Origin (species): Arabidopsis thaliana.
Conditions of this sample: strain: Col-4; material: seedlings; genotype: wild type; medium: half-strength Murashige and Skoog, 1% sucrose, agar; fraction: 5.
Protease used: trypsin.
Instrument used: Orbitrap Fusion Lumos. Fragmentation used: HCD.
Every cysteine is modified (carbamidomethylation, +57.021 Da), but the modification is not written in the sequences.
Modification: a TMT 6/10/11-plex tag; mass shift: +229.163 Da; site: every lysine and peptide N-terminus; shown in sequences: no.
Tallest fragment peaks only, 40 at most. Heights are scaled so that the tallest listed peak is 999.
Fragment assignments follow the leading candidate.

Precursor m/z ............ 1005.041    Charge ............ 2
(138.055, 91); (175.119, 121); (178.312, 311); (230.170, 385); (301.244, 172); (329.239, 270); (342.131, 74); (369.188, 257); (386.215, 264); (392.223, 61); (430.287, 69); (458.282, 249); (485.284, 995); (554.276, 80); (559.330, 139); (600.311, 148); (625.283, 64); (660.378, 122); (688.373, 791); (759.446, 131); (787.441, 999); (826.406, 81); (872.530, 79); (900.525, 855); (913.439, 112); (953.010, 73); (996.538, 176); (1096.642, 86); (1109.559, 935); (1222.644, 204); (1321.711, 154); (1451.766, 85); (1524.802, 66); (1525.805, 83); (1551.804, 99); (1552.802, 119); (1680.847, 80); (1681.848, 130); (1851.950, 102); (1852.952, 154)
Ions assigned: b5 at 787.44; y4 at 485.28; y10 at 1109.56; b6 at 900.53; b4 at 688.37; intact tag at 230.17; b1 at 329.24; y3 at 386.22; y3-NH3 at 369.19; b2 at 458.28; y11 at 1222.64; parent-NH3^2 at 996.54; a1 at 301.24; y12 at 1321.71; y5 at 600.31; b3 at 559.33; a5 at 759.45; y15+i at 1681.85; a4 at 660.38; y1 at 175.12; y14+i at 1552.80; y8 at 913.44; y14 at 1551.80; b8 at 1096.64; b12+i at 1525.81; y7 at 826.41; y15 at 1680.85; a6 at 872.53; internal PED at 342.13; a2 at 430.29; b12 at 1524.80; internal PVSPED at 625.28
Interpretation: VETEVIPVSPEDVPNR
Reliability: very strong
Chemical formula: C85[13C]4H146N21[15N]O30
Share of listed intensity explained: 90%
Backbone bonds with an ion: 12 of 15
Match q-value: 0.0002
Neutral mass: 2008.067 Da
Order taken from the database: P7-V8, P10-E11, P14-N15